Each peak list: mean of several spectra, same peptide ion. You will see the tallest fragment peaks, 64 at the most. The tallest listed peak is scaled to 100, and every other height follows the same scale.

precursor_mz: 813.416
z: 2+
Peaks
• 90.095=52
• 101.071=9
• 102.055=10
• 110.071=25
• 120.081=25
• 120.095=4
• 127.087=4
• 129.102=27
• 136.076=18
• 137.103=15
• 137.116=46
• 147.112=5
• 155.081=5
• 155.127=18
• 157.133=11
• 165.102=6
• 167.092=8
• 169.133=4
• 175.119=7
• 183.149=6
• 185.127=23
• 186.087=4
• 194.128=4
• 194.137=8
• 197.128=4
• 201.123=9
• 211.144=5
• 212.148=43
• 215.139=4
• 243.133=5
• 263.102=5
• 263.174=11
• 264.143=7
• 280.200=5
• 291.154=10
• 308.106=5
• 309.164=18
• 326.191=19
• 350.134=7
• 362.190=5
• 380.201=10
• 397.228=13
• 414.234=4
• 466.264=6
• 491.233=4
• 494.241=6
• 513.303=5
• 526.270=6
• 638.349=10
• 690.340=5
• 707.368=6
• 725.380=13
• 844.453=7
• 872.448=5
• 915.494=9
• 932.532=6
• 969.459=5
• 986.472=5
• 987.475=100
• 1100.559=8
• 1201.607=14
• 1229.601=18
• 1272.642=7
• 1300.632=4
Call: LR[Label:13C(6)15N(4)]GETASFDIEANGK[Label:13C(6)15N(2)]
Confidence in the match: firm, 99%
Stretches of unproven order: L1-R2, G3-E4, T5-A6
What each peak is: 155.127 [y1]; 212.148 [y2]; 326.191 [y3]; 397.228 [y4]; 526.270 [y5]; 280.200 [b2]; 466.264 [b4]; 638.349 [b6]; 725.380 [b7]; 872.448 [b8]; 987.475 [b9]; 494.241 [b9(2+)]; 1100.559 [b10]; 1229.601 [b11]; 1300.632 [b12]; 137.116 [y1-H2O]; 194.137 [y2-H2O]; 309.164 [y3-NH3]; 380.201 [y4-NH3]; 263.174 [b2-NH3]; 707.368 [b7-H2O]; 969.459 [b9-H2O]; 844.453 [a8]; 1201.607 [a11]; 1272.642 [a12]; 186.087 [internal-AN]; 215.139 [internal-IE-CO]; 243.133 [internal-IE]; 263.102 [internal-FD]; 350.134 [internal-SFD]; 102.055 [imm E]; 120.081 [imm F]

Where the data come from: Sample organism: Escherichia coli. These are HCD spectra.